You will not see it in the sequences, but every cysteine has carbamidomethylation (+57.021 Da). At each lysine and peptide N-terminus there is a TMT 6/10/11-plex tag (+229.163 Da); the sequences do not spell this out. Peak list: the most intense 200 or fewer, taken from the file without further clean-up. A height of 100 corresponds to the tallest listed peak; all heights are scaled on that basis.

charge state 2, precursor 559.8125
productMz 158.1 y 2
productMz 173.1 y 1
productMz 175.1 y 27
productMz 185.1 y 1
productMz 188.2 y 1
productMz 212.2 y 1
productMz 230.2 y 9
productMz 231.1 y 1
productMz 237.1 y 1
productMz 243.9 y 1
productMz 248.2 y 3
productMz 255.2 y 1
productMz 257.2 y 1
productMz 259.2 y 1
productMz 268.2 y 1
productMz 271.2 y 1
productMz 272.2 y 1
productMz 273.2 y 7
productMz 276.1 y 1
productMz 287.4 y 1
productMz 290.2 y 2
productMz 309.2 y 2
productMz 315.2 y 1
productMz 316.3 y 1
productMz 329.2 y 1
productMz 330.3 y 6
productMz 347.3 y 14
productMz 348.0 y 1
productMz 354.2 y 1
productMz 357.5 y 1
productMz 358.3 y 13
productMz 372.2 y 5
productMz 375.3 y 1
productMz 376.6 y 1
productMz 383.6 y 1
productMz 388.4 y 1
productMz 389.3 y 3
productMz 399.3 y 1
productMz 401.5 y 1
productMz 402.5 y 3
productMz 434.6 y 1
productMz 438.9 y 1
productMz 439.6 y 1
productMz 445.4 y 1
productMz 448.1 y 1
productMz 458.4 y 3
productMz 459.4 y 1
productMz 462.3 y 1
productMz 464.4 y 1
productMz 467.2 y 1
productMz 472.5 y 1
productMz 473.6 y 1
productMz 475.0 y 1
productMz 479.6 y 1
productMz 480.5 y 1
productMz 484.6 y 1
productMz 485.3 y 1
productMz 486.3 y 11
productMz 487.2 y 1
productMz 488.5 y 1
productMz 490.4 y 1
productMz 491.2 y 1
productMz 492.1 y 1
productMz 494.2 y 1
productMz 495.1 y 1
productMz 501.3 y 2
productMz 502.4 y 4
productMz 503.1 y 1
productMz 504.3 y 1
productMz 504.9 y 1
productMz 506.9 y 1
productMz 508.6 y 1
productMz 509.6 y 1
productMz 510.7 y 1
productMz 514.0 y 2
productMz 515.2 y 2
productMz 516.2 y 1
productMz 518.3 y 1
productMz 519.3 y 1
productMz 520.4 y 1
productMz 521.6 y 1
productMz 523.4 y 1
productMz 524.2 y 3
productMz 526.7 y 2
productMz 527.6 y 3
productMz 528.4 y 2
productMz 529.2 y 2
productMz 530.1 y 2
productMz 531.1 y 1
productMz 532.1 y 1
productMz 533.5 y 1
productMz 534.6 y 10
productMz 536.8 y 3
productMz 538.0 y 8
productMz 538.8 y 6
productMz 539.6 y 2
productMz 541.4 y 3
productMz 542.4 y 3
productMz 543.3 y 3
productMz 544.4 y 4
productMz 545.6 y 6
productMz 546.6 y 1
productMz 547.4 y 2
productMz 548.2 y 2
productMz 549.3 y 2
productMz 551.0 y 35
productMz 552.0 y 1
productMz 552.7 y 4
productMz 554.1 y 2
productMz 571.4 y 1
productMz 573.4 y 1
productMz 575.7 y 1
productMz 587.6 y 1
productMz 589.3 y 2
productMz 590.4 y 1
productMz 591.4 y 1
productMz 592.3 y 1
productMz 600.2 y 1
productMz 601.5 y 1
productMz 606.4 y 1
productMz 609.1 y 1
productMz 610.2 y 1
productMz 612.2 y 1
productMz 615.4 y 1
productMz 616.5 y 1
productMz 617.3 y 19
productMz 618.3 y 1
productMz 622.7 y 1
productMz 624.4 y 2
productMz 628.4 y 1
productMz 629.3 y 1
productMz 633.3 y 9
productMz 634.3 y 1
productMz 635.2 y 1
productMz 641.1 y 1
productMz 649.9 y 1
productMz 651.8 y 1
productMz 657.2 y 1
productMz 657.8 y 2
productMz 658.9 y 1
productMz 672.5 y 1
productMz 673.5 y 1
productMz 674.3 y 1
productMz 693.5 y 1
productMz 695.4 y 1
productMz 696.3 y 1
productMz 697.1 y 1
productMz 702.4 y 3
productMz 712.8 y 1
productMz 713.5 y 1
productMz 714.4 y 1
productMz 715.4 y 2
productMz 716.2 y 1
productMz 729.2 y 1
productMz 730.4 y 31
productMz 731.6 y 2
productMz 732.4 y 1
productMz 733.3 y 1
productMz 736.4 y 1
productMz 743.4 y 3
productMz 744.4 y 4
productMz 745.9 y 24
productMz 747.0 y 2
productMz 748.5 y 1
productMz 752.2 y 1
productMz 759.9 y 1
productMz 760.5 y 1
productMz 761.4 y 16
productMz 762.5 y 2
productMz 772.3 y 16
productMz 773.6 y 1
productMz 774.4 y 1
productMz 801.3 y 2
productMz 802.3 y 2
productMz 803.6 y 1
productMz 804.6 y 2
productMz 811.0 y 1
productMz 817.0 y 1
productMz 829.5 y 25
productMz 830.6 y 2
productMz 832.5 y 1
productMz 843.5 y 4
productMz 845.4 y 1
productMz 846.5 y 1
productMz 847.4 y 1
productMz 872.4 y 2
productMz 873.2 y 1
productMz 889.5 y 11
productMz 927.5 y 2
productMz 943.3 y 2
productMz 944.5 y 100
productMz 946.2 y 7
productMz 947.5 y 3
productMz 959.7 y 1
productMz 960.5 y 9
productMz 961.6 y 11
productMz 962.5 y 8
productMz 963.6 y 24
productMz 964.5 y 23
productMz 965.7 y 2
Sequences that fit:
- QQMLVDR: 99%
Modifications: only the fixed ones; Molecular formula: C44[13C]4H84N13[15N]O14S; Calculated mass: 1117.6117 Da; Precursor error: -1.1 ppm; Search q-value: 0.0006; Source protein: Apoptosis antagonizing transcription factor (PAPYR_9631, A0ABQ8U7U8); Protein positions: 394-400; Taxon: Paratrimastix pyriformis; Observed mass: 1117.610 Da
Annotation:
- 158.1: y1-17
- 175.1: y1
- 290.2: y2
- 330.3: a1
- 358.3: b1
- 389.3: y3
- 458.4: a2
- 486.3: b2
- 487.2: b2 M+1
- 502.4: y4
- 551.0: prec-18^2
- 617.3: b3
- 618.3: b3 M+1
- 633.3: y5
- 634.3: y5 M+1
- 702.4: a4
- 730.4: b4
- 731.6: b4 M+1
- 743.4: y6-18
- 744.4: y6-17
- 761.4: y6
- 762.5: y6 M+1
- 829.5: b5
- 830.6: b5 M+1
- 944.5: b6

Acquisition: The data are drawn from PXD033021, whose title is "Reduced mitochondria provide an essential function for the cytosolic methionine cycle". Derived from Paratrimastix pyriformis. Recorded for this sample: material: cells; tmt channels: differential centrifugation subcellular fractions (LOPIT). The proteins had been digested by trypsin. Instrument and fragmentation method: Orbitrap Fusion, CID. Expect fragment mass errors of up to 0.5 m/z.